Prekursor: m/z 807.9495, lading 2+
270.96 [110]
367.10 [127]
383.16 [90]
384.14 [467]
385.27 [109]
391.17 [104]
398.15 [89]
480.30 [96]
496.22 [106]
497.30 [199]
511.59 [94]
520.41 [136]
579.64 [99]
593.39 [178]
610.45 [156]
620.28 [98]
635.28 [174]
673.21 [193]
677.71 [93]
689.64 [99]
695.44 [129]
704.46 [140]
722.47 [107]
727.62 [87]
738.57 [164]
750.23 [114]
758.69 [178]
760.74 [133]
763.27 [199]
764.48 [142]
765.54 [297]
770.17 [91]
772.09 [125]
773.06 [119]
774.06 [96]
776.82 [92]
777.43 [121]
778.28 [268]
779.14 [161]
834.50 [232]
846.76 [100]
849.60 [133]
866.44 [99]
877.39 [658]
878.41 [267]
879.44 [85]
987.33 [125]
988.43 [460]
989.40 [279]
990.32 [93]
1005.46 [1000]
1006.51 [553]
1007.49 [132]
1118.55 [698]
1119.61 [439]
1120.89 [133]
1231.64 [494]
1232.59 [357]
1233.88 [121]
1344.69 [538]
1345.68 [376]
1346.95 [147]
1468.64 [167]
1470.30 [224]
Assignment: VK[+43.0058]LLIQNQDEMIK (confidence 90%)
Modified residues: carbamylation on K2 | Theoretical neutral mass: 1613.8811 Da | Explained intensity: 62% | Observed mass: 1613.884 Da | Residues the ladder does not order: V1-K2, D9-E10, M11-I12
Peak identities: 391.17 y3, 635.28 y5, 763.27 y6, 877.39 y7, 1005.46 y8, 1118.55 y9, 1231.64 y10, 1344.69 y11, 384.14 b3, 497.30 b4, 610.45 b5, 738.57 b6, 1468.64 b12, 988.43 y8-NH3, 480.30 b4-NH3, 593.39 b5-NH3, 834.50 b7-H2O, 385.27 b3 isotope, 878.41 y7 isotope, 989.40 y8-NH3 isotope, 1006.51 y8 isotope, 1119.61 y9 isotope, 1232.59 y10 isotope, 1345.68 y11 isotope

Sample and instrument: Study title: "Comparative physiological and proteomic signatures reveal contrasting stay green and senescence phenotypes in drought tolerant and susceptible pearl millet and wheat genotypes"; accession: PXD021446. The study's record names Triticum aestivum and [Pennisetum] glaucum subsp. monodii. Recorded for this sample: extract: total protein, SDS-PAGE pre-fractionated, in-gel tryptic digest. The enzyme used for digestion was trypsin. Mass spectrometer LTQ Orbitrap Elite, fragmentation CID. MS2 resolution: low (0.5 m/z tolerance).